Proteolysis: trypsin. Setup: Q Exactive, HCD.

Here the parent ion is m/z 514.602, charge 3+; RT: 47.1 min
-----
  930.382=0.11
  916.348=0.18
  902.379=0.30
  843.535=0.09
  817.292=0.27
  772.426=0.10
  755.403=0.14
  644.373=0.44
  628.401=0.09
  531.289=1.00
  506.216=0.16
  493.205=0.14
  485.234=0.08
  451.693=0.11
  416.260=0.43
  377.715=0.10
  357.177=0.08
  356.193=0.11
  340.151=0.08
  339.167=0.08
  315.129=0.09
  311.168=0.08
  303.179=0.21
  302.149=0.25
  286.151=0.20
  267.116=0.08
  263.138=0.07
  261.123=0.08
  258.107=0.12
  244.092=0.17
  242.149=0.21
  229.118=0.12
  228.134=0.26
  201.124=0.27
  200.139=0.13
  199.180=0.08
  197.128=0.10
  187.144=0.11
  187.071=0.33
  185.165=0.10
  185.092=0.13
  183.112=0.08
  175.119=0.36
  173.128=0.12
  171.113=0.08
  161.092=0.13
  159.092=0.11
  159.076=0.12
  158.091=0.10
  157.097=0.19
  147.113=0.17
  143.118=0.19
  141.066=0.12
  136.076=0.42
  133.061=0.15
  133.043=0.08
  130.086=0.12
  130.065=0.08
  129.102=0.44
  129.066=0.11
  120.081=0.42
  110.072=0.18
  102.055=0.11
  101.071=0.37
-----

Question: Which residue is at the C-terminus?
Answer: Arginine, symbol R.

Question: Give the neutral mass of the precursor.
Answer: 1540.784 Da, calculated as (m/z − 1.00728) × 3.

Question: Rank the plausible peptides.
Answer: GGLQEVADQLDLQR
How sure: 0.99

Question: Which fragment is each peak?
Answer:
y4: 531.289
y5: 644.373
y3: 416.260
imm. Q: 101.071
y1: 175.119
b3: 228.134
y2: 303.179
y2-NH3: 286.151
y6-NH3: 755.403
a3: 200.139
b4: 356.193
imm. E: 102.055
y1-NH3: 158.091
y6-H2O++: 377.715
y6: 772.426
ADQ internal: 315.129
b5: 485.234
b4-NH3: 339.167
QEV internal: 357.177

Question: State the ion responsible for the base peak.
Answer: The ion y4 gives the peak at m/z 531.289; it corresponds to the last 4 residues (DLQR), charge 1+.

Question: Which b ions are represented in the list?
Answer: b3, b4 and b5.

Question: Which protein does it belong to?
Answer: CCR4-NOT transcription complex subunit 8 (CNOT8, Q9UFF9), residues 207 to 220.